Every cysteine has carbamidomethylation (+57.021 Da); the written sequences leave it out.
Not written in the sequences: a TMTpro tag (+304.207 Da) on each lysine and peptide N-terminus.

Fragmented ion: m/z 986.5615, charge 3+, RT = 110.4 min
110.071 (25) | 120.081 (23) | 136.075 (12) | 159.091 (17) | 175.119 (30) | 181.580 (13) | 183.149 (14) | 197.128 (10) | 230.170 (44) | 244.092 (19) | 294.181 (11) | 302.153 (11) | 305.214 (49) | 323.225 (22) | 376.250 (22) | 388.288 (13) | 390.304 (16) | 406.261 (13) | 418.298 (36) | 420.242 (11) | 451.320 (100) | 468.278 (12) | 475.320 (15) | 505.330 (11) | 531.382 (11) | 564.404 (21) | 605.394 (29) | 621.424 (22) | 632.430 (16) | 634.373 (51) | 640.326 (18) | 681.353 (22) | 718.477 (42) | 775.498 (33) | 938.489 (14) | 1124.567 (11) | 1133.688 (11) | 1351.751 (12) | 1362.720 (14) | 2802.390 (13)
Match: TVEPPESSVPPVTSIGIDNLGLK - good, 90%
PTMs: only the fixed ones
Chemical formula: C120[13C]14H223N27[15N]4O42
Monoisotopic mass: 2956.6618 Da
Intensity explained: 33%
Bond coverage: 7 of 22
Protein match: Solute carrier family 35 member F2 (Slc35f2, Q7TML3)
Residues: 339-361
Taxon: Mus musculus
Precursor neutral mass: 2956.663 Da
Order not fixed by the main ion series: P4-I15, G16-L20
Ion assignments:
110.071 (25) [?] | 120.081 (23) [?] | 136.075 (12) [?] | 159.091 (17) [?] | 175.119 (30) [?] | 181.580 (13) [?] | 183.149 (14) [?] | 197.128 (10) [?] | 230.170 (44) [?] | 244.092 (19) [?] | 294.181 (11) [internal VPP] | 302.153 (11) [?] | 305.214 (49) [whole tag] | 323.225 (22) [?] | 376.250 (22) [?] | 388.288 (13) [?] | 390.304 (16) [?] | 406.261 (13) [b1] | 418.298 (36) [?] | 420.242 (11) [?] | 451.320 (100) [y1] | 468.278 (12) [?] | 475.320 (15) [?] | 505.330 (11) [b2] | 531.382 (11) [?] | 564.404 (21) [y2] | 605.394 (29) [?] | 621.424 (22) [y3] | 632.430 (16) [?] | 634.373 (51) [b3] | 640.326 (18) [?] | 681.353 (22) [?] | 718.477 (42) [?] | 775.498 (33) [?] | 938.489 (14) [?] | 1124.567 (11) [?] | 1133.688 (11) [y8] | 1351.751 (12) [?] | 1362.720 (14) [?] | 2802.390 (13) [?]

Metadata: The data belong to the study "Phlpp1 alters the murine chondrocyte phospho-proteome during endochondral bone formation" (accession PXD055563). The sample material stems from Mus musculus. Recorded for this sample: material: chondrocytes; extract: total protein (unenriched); fraction: 05. Proteins were cut into peptides with trypsin. The instrument in this experiment was Orbitrap Fusion Lumos.